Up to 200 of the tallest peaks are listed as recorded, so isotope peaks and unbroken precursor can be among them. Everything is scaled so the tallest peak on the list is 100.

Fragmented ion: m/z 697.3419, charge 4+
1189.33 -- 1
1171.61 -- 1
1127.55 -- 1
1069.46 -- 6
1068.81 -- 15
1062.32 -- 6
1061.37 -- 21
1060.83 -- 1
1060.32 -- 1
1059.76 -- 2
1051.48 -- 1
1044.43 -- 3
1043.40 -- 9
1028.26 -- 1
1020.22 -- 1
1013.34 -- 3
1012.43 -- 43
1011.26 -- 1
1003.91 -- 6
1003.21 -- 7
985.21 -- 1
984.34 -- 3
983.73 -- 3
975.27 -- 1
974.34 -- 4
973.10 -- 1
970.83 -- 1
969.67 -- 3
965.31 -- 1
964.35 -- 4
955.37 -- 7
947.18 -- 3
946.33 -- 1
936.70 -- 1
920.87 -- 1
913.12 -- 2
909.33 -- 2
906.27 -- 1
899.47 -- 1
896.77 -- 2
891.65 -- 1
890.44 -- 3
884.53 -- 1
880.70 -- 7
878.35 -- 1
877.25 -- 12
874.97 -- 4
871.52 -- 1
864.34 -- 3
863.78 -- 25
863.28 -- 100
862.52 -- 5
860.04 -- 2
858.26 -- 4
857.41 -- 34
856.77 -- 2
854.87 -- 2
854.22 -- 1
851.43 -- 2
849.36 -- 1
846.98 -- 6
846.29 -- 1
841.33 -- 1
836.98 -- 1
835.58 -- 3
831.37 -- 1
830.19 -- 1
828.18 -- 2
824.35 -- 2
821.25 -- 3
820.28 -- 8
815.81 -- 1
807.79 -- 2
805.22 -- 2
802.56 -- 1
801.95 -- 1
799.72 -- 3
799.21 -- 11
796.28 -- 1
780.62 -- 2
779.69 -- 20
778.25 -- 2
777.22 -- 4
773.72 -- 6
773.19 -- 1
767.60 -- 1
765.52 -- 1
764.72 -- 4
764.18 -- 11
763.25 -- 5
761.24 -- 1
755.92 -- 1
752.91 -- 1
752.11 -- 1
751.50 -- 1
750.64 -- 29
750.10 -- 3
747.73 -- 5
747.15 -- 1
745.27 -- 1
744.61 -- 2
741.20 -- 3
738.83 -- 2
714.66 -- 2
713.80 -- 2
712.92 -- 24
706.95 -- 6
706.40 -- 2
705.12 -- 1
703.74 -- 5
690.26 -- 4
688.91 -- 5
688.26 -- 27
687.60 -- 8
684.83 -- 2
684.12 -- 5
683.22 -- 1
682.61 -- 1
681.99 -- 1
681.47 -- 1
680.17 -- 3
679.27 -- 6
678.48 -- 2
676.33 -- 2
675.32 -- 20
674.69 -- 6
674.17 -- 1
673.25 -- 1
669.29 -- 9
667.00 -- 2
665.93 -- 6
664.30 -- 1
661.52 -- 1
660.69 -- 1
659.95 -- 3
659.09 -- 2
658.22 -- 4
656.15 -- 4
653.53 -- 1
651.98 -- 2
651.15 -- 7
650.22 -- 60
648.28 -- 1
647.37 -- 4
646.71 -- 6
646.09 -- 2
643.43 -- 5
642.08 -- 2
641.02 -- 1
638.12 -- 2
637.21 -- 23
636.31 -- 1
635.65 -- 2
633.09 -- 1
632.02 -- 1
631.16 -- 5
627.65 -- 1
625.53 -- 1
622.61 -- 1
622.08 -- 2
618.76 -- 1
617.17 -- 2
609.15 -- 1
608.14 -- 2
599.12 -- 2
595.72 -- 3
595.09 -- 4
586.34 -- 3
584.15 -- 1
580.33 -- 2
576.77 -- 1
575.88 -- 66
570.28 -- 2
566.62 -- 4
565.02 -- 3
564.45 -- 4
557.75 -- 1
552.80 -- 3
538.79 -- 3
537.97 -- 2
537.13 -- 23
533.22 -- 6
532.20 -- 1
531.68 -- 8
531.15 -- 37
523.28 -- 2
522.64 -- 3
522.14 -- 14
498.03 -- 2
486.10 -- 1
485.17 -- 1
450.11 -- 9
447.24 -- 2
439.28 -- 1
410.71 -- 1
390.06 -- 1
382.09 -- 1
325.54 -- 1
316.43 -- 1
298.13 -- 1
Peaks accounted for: y4 = 450.11, y5 = 537.13, y6 = 650.22, y7 = 763.25, y8 = 820.28, y9 = 877.25, y10 = 964.35, y11 = 1061.37, y11^2 = 531.15, y13^2 = 646.71, b6 = 658.22, b15^2 = 799.21, b16^2 = 863.28, b16^3 = 575.88, b18^3 = 637.21, b20^2 = 1012.43, b20^3 = 675.32, b21^2 = 1068.81, b21^3 = 712.92, b22^3 = 750.64, y11-H2O = 1043.40, b7-H2O = 777.22, b23^3 or y16-H2O^2 = 779.69, y5 M+1 = 537.97, y6 M+1 = 651.15, b6 M+1 = 659.09, y8 M+1 = 821.25, y9 M+1 = 878.35, y10 M+1 = 965.31, y11 M+1 = 1062.32
Best candidate: VVVCQEHSCKPGQVCQPSGGILSCVTK, 99%
Theoretical neutral mass: 2785.3383 Da
Precursor error: +0.1 ppm
Share of listed intensity explained: 54%
From protein: IgGFc-binding protein (FCGBP, Q9Y6R7)
Residues: 4018-4044
Precursor neutral mass: 2785.338 Da
Order not shown by the fragments: V1-E6, H7-V14, C24-K27

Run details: Source organism: Homo sapiens. The protein sample was treated with trypsin for digestion. Instrument = LTQ Orbitrap Velos. The fragment scans are low resolution (about ±0.5 m/z).